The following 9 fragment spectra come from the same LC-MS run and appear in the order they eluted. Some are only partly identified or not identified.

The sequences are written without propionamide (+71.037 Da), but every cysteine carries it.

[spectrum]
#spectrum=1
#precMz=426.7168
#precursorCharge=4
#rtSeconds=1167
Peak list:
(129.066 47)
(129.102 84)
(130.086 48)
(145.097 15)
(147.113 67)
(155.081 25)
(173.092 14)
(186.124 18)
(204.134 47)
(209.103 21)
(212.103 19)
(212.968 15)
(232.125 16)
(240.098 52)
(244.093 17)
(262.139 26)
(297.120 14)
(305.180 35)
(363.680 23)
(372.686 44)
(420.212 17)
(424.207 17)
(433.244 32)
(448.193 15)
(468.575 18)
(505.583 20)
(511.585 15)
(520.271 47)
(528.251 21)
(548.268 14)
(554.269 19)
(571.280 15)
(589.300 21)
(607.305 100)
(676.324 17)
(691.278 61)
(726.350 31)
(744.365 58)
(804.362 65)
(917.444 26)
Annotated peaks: nothing assigned
Putative IDs: no peptide assigned

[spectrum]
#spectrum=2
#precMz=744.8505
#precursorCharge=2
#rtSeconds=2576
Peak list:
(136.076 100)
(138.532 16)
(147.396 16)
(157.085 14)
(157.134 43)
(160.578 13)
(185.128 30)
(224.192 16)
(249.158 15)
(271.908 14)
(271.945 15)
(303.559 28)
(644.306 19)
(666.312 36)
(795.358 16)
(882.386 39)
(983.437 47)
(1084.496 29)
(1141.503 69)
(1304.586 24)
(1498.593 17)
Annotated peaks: 666.312 -> y5+, 795.358 -> y6+, 882.386 -> y7+, 983.437 -> y8+, 1084.496 -> y9+, 1141.503 -> y10+, 1304.586 -> y11+, 185.128 -> b2+, 157.134 -> a2+, 136.076 -> Imm-Y
Putative IDs:
  ALYGTTSETATW(diox)R	0.85
Mods: dioxidation on W12
Intensity explained: 70%
Organism: Bos taurus

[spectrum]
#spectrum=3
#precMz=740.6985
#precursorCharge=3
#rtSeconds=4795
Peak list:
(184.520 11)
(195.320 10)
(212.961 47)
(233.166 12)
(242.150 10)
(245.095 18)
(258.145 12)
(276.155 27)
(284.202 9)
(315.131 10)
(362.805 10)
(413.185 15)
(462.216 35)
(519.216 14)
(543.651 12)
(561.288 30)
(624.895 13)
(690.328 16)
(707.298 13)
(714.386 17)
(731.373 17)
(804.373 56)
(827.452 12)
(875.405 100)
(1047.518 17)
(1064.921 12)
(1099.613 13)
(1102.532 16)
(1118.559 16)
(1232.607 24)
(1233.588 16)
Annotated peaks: 276.155 -> y2+, 462.216 -> y4+, 561.288 -> y5+, 690.328 -> y6+, 804.373 -> y7+, 875.405 -> y8+, 1102.532 -> y10+, 284.202 -> b3+, 714.386 -> b7+, 1047.518 -> b10+, 1118.559 -> b11+, 1232.607 -> b12+, 258.145 -> y2-H2O+, 245.095 -> int(PM(ox)), 315.131 -> int(ANE)
Putative IDs:
  LGIPM(ox)SVLM(diox)GANIANEVADEK	0.85
Mods: oxidation on M5 and dioxidation on M9
Intensity explained: 63%
Organism: Bos taurus

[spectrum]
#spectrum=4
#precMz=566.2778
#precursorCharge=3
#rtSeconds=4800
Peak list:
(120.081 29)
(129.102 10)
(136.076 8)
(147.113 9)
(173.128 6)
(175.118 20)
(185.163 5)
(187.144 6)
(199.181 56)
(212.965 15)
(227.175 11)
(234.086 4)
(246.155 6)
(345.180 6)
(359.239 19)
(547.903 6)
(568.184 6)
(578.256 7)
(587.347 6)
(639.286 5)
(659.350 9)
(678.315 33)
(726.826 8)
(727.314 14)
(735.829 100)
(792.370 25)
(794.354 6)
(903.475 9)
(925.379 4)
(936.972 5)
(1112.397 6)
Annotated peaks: 175.118 -> y1+, 246.155 -> y2+, 359.239 -> y3+, 659.350 -> y6+, 903.475 -> y8+, 578.256 -> y10++, 678.315 -> y12++, 735.829 -> y13++, 792.370 -> y14++, 227.175 -> b2+, 794.354 -> b7+, 726.826 -> y13-H2O++, 727.314 -> y13-NH3++, 199.181 -> a2+
Putative IDs:
  LLDTVDDMLANDIAR, carrying a sodium ion in place of a proton (+21.982 Da) at an undetermined site	0.90
Organism: Bos taurus

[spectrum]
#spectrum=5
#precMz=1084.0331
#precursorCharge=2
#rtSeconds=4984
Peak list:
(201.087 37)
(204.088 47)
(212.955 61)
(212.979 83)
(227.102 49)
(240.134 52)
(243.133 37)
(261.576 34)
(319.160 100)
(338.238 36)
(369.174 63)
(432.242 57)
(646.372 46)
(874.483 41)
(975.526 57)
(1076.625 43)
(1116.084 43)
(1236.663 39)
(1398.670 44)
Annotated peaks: 319.160 -> y3+, 432.242 -> y4+, 646.372 -> y6+, 874.483 -> y8+, 975.526 -> y9+, 201.087 -> b2+, 369.174 -> b4+, 227.102 -> int(EP), 240.134 -> int(PAA)
Putative IDs:
  AEPAAEEYALM(ox)TIDTIIN(deam)GK	0.85
Mods: oxidation on M11 and deamidation on N18
Intensity explained: 52%
Organism: Bos taurus

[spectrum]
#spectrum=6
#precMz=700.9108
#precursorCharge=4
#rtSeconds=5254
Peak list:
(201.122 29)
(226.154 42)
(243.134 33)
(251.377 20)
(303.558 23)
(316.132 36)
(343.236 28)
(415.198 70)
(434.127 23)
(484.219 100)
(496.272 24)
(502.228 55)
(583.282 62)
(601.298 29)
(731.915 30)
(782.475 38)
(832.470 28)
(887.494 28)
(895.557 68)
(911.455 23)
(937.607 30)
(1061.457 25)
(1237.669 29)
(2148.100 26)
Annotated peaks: 343.236 -> y3+, 1237.669 -> y12+, 731.915 -> y14++, 782.475 -> b7+, 895.557 -> b8+, 887.494 -> y17-H2O++
Putative IDs:
  KLQGILELIESIPKPSPATEVNVPVK picked at isotope +1	0.60

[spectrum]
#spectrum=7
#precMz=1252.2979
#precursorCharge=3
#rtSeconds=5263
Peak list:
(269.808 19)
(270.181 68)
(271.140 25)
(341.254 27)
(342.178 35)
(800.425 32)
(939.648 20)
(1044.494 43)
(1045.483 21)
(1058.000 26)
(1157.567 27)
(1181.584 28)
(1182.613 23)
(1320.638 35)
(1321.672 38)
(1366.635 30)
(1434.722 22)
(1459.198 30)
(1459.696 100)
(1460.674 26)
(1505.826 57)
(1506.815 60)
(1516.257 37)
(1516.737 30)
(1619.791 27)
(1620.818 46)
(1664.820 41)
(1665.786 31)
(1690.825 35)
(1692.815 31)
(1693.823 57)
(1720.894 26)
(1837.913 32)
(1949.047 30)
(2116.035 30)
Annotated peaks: 800.425 -> y6+, 1044.494 -> y8+, 1157.567 -> y9+, 1320.638 -> y10+, 1619.791 -> y13+, 1690.825 -> y14+, 1837.913 -> y15+, 1058.000 -> y18++, 1459.198 -> y25++, 1692.815 -> y30++, 270.181 -> b3+, 1505.826 -> b15-H2O+, 1506.815 -> b15-NH3+, 2116.035 -> b21-H2O+, 1459.696 -> y25++ M+1
Putative IDs:
  LVGVGPEALGLQEFLDGGYFAGELYLDESKQFYK picked at isotope +2	0.90
Mods: none
Intensity explained: 51%
Organism: Bos taurus

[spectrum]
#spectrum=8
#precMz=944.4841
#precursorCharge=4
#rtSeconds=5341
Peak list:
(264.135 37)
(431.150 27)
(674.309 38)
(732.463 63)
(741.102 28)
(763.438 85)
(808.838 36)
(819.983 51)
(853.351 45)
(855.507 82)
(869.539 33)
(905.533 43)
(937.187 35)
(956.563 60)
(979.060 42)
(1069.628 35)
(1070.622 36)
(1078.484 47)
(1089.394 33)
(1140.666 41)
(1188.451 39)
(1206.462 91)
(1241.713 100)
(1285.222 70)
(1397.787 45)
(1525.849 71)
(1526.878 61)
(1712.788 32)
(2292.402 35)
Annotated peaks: 732.463 -> y6+, 869.539 -> y7+, 956.563 -> y8+, 1069.628 -> y9+, 1140.666 -> y10+, 1241.713 -> y11+, 1397.787 -> y13+, 1525.849 -> y15+, 763.438 -> y15++, 819.983 -> y16++, 855.507 -> y17++, 1070.622 -> y21++, 1206.462 -> b14+, 1188.451 -> b14-H2O+
Putative IDs:
  M(ox)DGASGGLGSGDNAPTTEALFVALGAGVTALSHPLLYVK picked at isotope +1	0.90
Mods: oxidation on M1
Intensity explained: 58%
Organism: Bos taurus

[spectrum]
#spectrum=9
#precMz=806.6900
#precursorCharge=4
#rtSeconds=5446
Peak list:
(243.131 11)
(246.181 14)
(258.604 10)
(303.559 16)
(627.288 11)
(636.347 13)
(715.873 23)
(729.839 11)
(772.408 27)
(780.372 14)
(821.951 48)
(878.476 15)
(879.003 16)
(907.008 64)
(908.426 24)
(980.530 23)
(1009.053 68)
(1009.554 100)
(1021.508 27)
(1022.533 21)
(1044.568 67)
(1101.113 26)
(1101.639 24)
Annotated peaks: 246.181 -> y2+, 715.873 -> y12++, 772.408 -> y13++, 821.951 -> y14++, 907.008 -> y16++, 980.530 -> y17++, 1009.053 -> y18++, 1044.568 -> y19++, 1101.113 -> y20++, 908.426 -> b9+, 1021.508 -> b10+, 243.131 -> int(EL), 1009.554 -> y18++ M+1
Putative IDs:
  AGITTDVSYLLAGFGIVLSEDRQEVVELVK picked at isotope +2	0.90
Mods: none
Intensity explained: 77%
Organism: Bos taurus

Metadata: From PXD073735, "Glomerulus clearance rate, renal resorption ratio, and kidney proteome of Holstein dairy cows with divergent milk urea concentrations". The sample was obtained from Bos taurus. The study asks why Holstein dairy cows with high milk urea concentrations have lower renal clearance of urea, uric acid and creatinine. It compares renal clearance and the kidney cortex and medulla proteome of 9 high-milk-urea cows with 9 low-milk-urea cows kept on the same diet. Recorded for this sample: strain: German Holstein; material: kidney cortex and medulla; medium: total mixed ration, 15% crude protein. Digestion: trypsin. For these measurements the instrument was Q Exactive HF.